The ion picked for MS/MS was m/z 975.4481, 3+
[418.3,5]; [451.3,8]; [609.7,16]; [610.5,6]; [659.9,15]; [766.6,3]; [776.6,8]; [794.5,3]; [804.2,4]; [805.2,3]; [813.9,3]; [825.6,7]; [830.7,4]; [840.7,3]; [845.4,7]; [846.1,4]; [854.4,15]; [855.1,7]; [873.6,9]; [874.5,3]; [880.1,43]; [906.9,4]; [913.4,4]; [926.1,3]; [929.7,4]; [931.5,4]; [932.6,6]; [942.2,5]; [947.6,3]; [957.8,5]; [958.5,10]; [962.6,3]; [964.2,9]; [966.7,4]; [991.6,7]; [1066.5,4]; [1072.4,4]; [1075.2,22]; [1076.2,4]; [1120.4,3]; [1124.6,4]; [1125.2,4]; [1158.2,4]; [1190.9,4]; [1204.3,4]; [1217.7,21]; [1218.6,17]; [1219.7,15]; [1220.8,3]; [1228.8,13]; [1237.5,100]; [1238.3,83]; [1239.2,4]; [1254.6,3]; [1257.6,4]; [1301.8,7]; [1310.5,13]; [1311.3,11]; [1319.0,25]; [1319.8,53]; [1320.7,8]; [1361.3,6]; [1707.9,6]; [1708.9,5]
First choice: no reliable match

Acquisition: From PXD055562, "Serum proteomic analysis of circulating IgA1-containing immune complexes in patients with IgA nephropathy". Source species: Homo sapiens. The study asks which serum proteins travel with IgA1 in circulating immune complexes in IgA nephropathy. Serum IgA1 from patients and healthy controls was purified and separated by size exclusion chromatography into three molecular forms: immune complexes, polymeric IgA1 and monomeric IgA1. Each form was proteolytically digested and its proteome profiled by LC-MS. Recorded for this sample: material: blood serum. Proteins were proteolysed with trypsin. MS used: LTQ Orbitrap Velos. Fragments were measured at unit resolution, so match them within 0.5 m/z.